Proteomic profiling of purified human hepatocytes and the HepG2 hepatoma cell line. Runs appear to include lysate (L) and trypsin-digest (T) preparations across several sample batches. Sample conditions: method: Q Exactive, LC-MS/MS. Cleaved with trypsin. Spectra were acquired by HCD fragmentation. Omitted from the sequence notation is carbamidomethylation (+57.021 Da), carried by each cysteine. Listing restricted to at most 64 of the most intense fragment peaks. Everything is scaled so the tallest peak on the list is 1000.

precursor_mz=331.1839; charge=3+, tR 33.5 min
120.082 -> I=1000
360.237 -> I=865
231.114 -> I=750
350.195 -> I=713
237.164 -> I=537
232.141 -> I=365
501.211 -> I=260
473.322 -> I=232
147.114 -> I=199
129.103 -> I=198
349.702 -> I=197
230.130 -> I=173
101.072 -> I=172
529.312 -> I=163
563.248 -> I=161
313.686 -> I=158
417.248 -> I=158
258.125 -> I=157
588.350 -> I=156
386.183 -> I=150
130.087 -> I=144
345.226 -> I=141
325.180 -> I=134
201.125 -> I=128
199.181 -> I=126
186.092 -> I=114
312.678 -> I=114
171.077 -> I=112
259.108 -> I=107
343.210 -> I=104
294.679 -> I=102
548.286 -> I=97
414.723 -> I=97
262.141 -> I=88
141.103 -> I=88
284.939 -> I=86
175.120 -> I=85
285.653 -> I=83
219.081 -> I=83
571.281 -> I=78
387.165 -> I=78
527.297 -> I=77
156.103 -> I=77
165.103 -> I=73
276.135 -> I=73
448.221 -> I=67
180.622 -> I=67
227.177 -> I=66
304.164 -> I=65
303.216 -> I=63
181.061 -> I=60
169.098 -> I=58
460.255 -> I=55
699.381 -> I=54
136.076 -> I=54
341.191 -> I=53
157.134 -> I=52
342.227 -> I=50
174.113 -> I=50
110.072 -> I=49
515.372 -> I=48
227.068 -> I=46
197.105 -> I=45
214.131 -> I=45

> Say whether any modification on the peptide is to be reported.
No reportable modification.

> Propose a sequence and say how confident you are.
QFQDLGRK (prob. 0.99)

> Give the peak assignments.
101.072 a1, 120.082 imm F, 129.103 y1-H2O, 130.087 y1-NH3, 147.114 y1, 180.622 y3^2, 214.131 int. GR, 237.164 y4^2, 258.125 b2-H2O, 259.108 b2-NH3, 276.135 b2, 294.679 y5^2, 303.216 y2, 325.180 precursor-H2O^3, 342.227 y3-H2O, 343.210 y3-NH3, 349.702 y6-H2O^2, 350.195 y6-NH3^2, 360.237 y3, 386.183 b3-H2O, 387.165 b3-NH3, 473.322 y4, 501.211 b4-H2O, 588.350 y5, 699.381 y6-NH3